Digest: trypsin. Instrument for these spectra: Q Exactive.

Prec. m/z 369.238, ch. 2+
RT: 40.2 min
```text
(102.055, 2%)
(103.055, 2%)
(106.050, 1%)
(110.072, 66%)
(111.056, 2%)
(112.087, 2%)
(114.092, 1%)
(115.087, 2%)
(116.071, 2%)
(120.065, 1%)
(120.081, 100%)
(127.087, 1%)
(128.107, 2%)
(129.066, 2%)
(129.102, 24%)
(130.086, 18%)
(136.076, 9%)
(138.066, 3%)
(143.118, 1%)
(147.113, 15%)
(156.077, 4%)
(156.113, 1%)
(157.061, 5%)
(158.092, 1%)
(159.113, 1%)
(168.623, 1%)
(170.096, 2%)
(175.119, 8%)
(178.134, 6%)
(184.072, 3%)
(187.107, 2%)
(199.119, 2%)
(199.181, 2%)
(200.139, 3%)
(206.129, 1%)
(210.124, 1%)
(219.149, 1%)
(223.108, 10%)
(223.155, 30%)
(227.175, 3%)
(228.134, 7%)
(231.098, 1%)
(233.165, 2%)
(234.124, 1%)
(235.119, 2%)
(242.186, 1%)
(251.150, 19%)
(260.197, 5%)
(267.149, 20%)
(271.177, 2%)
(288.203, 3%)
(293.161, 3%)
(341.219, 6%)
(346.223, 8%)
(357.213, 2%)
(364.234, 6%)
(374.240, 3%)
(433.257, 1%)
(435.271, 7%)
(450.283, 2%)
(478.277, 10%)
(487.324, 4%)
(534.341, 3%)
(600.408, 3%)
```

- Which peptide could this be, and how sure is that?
  1. HLLLGGK, 99%

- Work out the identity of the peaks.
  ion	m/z
imm. H	110.072
y1-H2O	129.102
y1-NH3	130.086
y1	147.113
y2-NH3	187.107
a2	223.155
int LGG	228.134
b2	251.150
int LLGG	341.219
b3-H2O	346.223
y4-NH3	357.213
b3	364.234
y4	374.240
y5	487.324
b5	534.341
y6	600.408

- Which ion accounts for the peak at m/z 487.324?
  You are looking at y5 at m/z 487.324, which corresponds to the last 5 residues (LLGGK), charge 1+.

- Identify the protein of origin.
  Methyl-CpG binding domain protein 3 like 1 (LOC100063843, F6SB83), residues 29 to 35.

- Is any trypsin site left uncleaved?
  None were missed.

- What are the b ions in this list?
  b2, b3 and b5.